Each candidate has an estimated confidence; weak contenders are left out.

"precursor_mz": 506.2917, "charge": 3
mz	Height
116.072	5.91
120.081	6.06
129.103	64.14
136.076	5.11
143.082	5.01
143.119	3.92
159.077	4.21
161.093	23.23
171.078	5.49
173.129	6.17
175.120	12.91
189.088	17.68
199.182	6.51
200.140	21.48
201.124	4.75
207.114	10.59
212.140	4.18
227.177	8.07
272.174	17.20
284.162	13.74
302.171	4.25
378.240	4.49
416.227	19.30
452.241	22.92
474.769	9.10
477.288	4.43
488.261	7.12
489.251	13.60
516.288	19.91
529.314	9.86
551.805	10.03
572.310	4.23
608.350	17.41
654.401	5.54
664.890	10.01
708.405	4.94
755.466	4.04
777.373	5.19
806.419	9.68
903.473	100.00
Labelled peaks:
y1+ +R 175.120
y2+ +P 272.174
y4+ +GS 416.227
y5+ +L 529.314
y8+ +GGY 806.419
y9+ +P 903.473
y9++ 452.241
y10++ +K 516.288
y11++ +A 551.805
y12++ +L 608.350
y13++ +L 664.890
y14++ +S 708.405
b2+ +TS 189.088
b3+ +L 302.171
b2-H2O+ 171.078
b3-H2O+ 284.162
a2+ 161.093
internal SL-CO 173.129
internal LL-CO 199.182
internal AK 200.140
internal SL 201.124
internal LL 227.177
immonium Y 136.076
Suggested sequence: TSLLAKPGGYLGSPR
Probability: 99%
Monoisotopic mass: 1515.8409 Da; Mass error: +8.1 ppm; Backbone bonds with an ion: 11 of 14; Residues whose order the peaks leave open: G8-Y10, G12-S13

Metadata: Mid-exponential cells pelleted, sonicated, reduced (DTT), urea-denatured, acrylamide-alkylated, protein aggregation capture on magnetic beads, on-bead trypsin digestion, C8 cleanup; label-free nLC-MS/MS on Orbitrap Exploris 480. Recorded for this sample: material: cells; genotype: wild type; treatment: electron donor: methanol; dose: 20 mM; medium: sulfate basal medium with cobalt and vitamin B12; time: mid-exponential phase. Proteins were subjected to digestion with trypsin. Spectra were acquired by HCD fragmentation; the instrument was Orbitrap Exploris 480.